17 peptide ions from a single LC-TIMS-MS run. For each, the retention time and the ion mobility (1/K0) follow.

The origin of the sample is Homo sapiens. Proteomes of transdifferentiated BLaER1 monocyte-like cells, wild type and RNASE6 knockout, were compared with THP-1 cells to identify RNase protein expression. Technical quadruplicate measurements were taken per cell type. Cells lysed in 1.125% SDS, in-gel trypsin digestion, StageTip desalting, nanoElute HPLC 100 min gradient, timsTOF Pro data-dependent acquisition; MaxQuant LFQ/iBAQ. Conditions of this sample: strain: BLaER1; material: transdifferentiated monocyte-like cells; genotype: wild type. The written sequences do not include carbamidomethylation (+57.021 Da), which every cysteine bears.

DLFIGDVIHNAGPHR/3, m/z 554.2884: 64.4 min, 1/K0 0.818
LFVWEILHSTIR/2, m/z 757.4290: 85.4 min, 1/K0 1.059
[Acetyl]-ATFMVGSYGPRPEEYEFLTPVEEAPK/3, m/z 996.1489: 77.7 min, 1/K0 1.037
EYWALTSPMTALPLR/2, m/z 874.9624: 86.6 min, 1/K0 1.110
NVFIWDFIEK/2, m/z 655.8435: 89.6 min, 1/K0 0.933
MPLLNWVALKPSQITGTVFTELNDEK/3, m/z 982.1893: 91.7 min, 1/K0 1.024
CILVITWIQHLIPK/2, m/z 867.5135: 94.1 min, 1/K0 1.146
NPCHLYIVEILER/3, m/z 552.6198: 75.4 min, 1/K0 0.792
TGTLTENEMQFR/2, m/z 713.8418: 41.0 min, 1/K0 0.991
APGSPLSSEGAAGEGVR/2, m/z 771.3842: 28.1 min, 1/K0 0.993
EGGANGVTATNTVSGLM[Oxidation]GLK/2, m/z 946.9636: 56.0 min, 1/K0 1.127
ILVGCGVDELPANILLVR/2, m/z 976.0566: 87.5 min, 1/K0 1.164
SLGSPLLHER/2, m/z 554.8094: 26.5 min, 1/K0 0.900
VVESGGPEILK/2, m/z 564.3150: 31.3 min, 1/K0 0.878
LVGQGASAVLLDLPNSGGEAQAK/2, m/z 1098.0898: 72.0 min, 1/K0 1.219
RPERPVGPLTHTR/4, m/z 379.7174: 7.1 min, 1/K0 0.735
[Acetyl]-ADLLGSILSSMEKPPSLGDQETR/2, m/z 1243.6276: 95.2 min, 1/K0 1.384